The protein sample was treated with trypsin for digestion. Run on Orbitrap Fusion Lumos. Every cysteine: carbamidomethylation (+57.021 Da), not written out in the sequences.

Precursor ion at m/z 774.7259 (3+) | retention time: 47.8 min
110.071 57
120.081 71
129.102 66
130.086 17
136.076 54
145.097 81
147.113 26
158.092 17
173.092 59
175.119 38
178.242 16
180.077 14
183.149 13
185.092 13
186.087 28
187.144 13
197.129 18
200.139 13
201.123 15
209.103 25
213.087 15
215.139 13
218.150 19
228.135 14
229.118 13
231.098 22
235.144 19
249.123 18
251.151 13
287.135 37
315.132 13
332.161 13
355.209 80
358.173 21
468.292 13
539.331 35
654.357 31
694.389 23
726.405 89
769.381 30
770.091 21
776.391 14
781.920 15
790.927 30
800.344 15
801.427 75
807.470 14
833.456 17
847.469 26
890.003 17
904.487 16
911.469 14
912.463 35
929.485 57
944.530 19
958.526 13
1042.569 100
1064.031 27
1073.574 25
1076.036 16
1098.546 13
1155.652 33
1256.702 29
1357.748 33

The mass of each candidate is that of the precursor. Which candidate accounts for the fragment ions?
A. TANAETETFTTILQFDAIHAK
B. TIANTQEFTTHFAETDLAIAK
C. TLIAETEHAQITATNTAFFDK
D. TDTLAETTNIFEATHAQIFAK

Select A (TANAETETFTTILQFDAIHAK).

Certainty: 0.99
Ion assignments:
y9 1042.57
a2 145.10
y3 355.21
y7 801.43
imm(F) 120.08
y1-H2O 129.10
b2 173.09
imm(H) 110.07
y8 929.49
b3 287.14
y8-NH3 912.46
y5 539.33
y12 1357.75
y10 1155.65
y6 654.36
y11 1256.70
AN internal 186.09
y1 147.11
HA internal 209.10
ET internal 231.10
b4 358.17
y2 218.15
TF internal 249.12
TI-H2O internal 197.13
y1-NH3 130.09
AN-CO internal 158.09
ET-H2O internal 213.09
b8-H2O 800.34
y2-NH3 201.12
y8-H2O 911.47
NAE internal 315.13
IH internal 251.15
TI internal 215.14
y4 468.29
y2-H2O 200.14
TI-CO internal 187.14